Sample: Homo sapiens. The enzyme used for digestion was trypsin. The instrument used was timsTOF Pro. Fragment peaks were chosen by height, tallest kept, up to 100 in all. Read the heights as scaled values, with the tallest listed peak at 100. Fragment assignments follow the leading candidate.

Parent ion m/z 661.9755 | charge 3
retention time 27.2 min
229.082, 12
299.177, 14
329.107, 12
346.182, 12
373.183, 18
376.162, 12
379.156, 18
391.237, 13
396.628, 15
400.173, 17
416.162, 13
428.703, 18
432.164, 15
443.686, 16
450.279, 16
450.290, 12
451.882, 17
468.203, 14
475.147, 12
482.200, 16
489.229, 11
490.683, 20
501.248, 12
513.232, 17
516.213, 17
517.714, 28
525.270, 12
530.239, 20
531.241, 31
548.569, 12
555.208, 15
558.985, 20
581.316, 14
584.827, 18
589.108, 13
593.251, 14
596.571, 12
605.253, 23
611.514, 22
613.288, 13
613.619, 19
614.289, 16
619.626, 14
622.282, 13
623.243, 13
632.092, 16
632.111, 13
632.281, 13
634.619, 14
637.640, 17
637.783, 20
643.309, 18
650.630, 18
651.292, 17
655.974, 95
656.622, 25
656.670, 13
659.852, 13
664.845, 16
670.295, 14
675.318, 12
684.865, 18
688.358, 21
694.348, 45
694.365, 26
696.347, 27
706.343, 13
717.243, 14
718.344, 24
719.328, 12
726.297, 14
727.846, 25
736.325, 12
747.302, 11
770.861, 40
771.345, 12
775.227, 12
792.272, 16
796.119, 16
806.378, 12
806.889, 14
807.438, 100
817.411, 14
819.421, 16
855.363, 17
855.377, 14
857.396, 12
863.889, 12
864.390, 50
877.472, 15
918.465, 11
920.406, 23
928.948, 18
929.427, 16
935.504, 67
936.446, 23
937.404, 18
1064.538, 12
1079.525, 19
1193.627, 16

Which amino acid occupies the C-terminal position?
Lysine, i.e. K.

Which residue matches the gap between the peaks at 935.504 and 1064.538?
The residue matching the gap of 129.034 is glutamate (E), residue mass 129.043.

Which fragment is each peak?
y3: 450.279
y5: 694.348
y6: 807.438
y7: 935.504
y8: 1064.538
y12 2+: 770.861
y13 2+: 806.378
y14 2+: 863.889
b5: 531.241
y7-NH3: 918.465
y10-NH3 2+: 675.318
y11-H2O 2+: 718.344
y14-NH3 2+: 855.377
b5-H2O: 513.232
b9-H2O 2+: 516.213
precursor-H2O 3+: 655.974

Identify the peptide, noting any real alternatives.
EKDASSC[+71.0371]QEQLDEFRK [99%]

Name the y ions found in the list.
y3, y5, y6, y7, y8, y12, y13 and y14.

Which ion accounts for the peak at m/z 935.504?
At m/z 935.504: y7, corresponding to the last 7 residues (QLDEFRK), charge 1+.

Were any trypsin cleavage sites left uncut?
missed=2; after K2 and R15.